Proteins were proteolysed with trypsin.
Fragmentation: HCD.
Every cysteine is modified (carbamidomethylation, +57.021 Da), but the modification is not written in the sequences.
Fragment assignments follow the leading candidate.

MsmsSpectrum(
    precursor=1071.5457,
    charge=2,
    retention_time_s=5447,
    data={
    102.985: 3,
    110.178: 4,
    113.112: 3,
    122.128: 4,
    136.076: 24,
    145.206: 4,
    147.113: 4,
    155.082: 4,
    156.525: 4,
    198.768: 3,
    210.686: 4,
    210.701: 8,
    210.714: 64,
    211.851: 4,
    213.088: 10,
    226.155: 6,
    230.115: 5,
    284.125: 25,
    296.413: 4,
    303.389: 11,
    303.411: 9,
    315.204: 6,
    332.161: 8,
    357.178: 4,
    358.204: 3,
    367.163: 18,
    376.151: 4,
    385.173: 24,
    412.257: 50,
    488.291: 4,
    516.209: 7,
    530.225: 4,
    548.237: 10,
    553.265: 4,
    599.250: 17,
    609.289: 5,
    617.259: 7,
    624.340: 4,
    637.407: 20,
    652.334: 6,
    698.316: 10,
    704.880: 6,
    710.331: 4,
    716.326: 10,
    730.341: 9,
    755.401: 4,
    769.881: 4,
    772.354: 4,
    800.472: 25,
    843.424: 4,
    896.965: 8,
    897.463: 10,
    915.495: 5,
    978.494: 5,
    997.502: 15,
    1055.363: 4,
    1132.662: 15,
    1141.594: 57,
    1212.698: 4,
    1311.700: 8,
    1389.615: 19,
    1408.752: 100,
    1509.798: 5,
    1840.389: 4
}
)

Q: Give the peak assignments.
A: [(147.113, "y1"), (315.204, "y3"), (412.257, "y4"), (637.407, "y6"), (800.472, "y7"), (915.495, "y8"), (1141.594, "y10"), (1311.700, "y12"), (1408.752, "y13"), (704.880, "y13^2+"), (1509.798, "y14"), (755.401, "y14^2+"), (896.965, "y17^2+"), (978.494, "y18^2+"), (332.161, "b3-18"), (716.326, "b7-18"), (155.082, "internal PG"), (213.088, "internal PD"), (226.155, "internal PK"), (284.125, "internal PDA"), (376.151, "internal YPD"), (385.173, "internal PDAT"), (609.289, "internal PGLPED"), (730.341, "internal PEDYPK"), (136.076, "Y immonium"), (897.463, "y17^2+ iso1")]

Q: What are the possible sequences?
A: VSYPDATPGLPEDYPKPPAK
Probability: 99%

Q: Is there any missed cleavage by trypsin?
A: Zero.

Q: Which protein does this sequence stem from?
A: NADH dehydrogenase [ubiquinone] 1 alpha subcomplex subunit 8 (CG3683-RA, B3DML8), residues 172 to 191 (not unique: other genes encoding it, 1).

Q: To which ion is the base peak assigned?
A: What appears at m/z 1408.752 is y13, namely the last 13 residues (PGLPEDYPKPPAK), charge 1+.